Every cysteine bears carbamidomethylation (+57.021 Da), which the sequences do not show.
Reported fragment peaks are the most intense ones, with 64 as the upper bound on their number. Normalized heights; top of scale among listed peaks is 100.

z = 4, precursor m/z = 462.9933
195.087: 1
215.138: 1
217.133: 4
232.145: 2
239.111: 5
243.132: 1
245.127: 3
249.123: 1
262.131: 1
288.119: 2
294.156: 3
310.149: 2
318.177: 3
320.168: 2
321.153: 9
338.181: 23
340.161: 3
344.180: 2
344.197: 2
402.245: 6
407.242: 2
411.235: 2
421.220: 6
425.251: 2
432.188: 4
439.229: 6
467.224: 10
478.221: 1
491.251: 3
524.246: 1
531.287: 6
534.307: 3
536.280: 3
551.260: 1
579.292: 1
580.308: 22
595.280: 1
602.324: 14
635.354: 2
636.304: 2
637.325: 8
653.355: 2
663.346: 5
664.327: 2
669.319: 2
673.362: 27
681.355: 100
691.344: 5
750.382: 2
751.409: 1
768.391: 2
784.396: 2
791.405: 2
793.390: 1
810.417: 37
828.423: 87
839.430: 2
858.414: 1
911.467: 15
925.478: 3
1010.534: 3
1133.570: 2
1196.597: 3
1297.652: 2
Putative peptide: VTHTITDAVTHAAEGLGR
Assignment confidence: firm, 99%
Other possibilities: n/a
Modified residues: none
Molecular formula: C78H129N25O27
Error: -2.6 ppm
Share of listed intensity explained: 36%
Bond coverage: 12 of 17
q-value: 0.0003
Species: Mus musculus
Precursor neutral mass: 1847.944 Da
What each peak is:
- int. TDA, 288.119
- int. THA, 310.149
- b6-H2O++, 318.177
- b3-H2O, 320.168
- b3, 338.181
- int. THT, 340.161
- y4, 402.245
- a4, 411.235
- b4-H2O, 421.220
- b4, 439.229
- y5, 531.287
- b5-H2O, 534.307
- y6, 602.324
- b6-H2O, 635.354
- b6, 653.355
- y7, 673.362
- b7-H2O, 750.382
- b7, 768.391
- y8-NH3, 793.390
- y8, 810.417
- b8, 839.430
- y9, 911.467
- y10, 1010.534
- y12, 1196.597
- y13, 1297.652

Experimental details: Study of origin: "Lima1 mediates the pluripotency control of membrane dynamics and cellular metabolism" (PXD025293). The sample analysed here came from Mus musculus. The study examines the role of Lima1 in mouse embryos and pluripotent stem cells, including its control by the naive pluripotency circuit and its function in membrane blebbing and mitochondrial energetics. This proteomics dataset identifies potential Lima1 interactors by proximity-dependent biotinylation followed by enrichment of biotinylated peptides. Protein digestion was performed with trypsin. Data were collected on timsTOF Pro. Where isotope peaks gave a fragment's charge, it was converted to its singly charged m/z.